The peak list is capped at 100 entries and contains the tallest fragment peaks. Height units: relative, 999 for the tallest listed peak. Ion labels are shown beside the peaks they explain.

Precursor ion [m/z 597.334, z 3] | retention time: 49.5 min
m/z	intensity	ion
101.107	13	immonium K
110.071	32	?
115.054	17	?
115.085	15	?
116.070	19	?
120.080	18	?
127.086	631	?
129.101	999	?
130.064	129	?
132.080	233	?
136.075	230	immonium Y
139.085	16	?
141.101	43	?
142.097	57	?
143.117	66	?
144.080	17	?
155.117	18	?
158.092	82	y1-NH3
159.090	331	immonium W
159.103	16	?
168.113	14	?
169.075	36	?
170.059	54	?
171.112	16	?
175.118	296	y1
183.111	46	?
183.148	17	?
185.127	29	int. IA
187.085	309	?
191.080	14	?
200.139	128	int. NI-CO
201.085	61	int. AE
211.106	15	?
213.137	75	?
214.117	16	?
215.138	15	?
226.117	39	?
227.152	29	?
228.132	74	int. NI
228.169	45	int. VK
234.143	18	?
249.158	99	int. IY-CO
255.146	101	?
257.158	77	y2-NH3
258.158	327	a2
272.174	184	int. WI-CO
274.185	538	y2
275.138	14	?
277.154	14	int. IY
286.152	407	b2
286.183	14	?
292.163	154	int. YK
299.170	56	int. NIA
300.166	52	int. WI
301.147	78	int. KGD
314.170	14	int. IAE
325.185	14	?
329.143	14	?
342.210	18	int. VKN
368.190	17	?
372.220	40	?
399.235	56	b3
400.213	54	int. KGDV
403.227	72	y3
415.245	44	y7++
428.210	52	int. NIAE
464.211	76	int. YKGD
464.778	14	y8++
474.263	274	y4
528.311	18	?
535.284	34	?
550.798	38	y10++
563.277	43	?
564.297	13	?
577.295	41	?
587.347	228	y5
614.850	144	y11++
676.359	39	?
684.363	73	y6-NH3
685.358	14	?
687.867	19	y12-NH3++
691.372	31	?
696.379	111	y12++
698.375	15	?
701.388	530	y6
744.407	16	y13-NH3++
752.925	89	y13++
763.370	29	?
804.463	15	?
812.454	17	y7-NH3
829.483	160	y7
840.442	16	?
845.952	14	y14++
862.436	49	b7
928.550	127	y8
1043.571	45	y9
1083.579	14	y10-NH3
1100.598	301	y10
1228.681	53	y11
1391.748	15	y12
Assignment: VWIYKGDVKNIAEVR
Estimated confidence: 99%
Other contenders: none
Modifications: none
Molecular formula: C83H132N22O22
Intensity explained: 63%
Protein: Small ribosomal subunit protein uS3 (rpsC, Q9L0D4)
Species: Streptomyces coelicolor
Order not fixed by the main ion series: none

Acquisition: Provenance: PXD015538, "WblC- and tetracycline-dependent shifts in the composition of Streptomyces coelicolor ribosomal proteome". The origin of the sample is Streptomyces coelicolor A3(2). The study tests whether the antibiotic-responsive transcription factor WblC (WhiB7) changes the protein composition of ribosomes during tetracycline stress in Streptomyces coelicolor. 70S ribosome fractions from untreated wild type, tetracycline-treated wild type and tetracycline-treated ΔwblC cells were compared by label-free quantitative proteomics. Conditions of this sample: strain: A3(2); material: 70S ribosome fraction; genotype: wblC deletion mutant; treatment: tetracycline; dose: 0.25 µg/ml; time: 2 h. The digesting enzyme was trypsin. MS2 spectra: HCD, acquired on Q Exactive.